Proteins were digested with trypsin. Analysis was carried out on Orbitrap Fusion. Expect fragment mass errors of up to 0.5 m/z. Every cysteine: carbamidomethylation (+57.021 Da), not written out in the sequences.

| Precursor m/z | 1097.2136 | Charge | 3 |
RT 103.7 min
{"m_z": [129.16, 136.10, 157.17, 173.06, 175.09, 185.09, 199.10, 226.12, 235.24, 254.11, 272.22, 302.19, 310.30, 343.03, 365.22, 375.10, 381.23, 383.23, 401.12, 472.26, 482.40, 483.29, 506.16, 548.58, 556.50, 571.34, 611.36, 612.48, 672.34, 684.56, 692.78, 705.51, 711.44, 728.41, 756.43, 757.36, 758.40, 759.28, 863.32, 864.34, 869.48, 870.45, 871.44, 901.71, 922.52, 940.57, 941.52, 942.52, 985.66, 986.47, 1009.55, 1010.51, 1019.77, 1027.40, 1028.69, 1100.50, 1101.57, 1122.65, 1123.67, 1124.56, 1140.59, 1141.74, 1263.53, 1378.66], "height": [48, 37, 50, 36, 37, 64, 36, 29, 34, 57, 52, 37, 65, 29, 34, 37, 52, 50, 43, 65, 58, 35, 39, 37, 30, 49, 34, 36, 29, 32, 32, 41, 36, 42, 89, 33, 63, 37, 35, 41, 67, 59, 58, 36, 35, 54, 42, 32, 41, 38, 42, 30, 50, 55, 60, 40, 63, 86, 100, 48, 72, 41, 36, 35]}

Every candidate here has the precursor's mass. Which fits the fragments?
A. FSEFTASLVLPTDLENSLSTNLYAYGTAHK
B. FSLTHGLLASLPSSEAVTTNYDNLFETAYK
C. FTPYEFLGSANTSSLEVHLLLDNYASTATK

It is B, FSLTHGLLASLPSSEAVTTNYDNLFETAYK. b and y ion matches: 3 for A, 15 for B and 2 for C.

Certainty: confident
Fragment matches: 756.43 b7; 1122.65 b11-H2O; 1140.59 b11; 869.48 b8; 310.30 y2; 758.40 y6; 871.44 y7; 482.40 y4; 940.57 b9; 381.23 y3; 129.16 y1-H2O; 1009.55 b10-H2O; 1141.74 b11 M+1; 985.66 y8; 1100.50 y9; 136.10 imm. Y; 759.28 y6 M+1; 1263.53 y10; 922.52 b9-H2O; 611.36 y5; 757.36 b7 M+1; 1010.51 b10-H2O M+1